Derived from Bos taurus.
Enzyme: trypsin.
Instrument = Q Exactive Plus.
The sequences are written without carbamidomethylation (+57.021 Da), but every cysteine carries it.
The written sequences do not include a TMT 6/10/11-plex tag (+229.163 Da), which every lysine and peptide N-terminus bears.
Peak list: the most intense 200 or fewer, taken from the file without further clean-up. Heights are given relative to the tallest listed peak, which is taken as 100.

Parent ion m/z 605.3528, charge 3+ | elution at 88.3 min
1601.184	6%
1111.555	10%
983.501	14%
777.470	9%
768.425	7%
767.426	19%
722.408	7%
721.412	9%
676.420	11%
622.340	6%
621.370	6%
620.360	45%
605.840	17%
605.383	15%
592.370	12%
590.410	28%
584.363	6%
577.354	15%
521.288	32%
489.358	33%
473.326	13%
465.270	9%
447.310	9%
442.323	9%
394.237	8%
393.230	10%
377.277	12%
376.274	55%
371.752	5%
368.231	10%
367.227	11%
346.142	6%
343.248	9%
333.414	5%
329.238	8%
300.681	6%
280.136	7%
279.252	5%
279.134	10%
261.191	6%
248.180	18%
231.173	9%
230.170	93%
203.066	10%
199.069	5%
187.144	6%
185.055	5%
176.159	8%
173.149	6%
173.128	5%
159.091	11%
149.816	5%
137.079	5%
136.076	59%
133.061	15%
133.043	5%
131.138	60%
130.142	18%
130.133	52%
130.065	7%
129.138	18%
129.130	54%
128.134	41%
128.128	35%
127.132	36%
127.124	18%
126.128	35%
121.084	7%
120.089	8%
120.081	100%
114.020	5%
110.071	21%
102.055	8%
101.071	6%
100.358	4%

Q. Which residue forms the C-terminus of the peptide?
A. Lysine, symbol K.

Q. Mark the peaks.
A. [(120.081, "F immonium"), (121.084, "F immonium iso1"), (126.128, "reporter"), (127.124, "reporter"), (127.132, "reporter"), (128.128, "reporter"), (128.134, "reporter"), (129.130, "reporter"), (129.138, "reporter"), (130.133, "reporter"), (130.142, "reporter"), (131.138, "reporter"), (136.076, "Y immonium"), (137.079, "Y immonium iso1"), (230.170, "tag ion"), (231.173, "tag ion iso1"), (343.248, "y4-H2O(2+)"), (371.752, "y5-H2O(2+)"), (376.274, "y1"), (377.277, "y1 iso1"), (393.230, "b1"), (465.270, "y7-NH3(2+)"), (489.358, "y2"), (521.288, "b3"), (590.410, "y3"), (620.360, "b4"), (767.426, "b5"), (768.425, "b5 iso1"), (983.501, "b7"), (1111.555, "b9")]

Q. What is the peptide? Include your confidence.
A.
  YAGVFTDAGLTLK 99%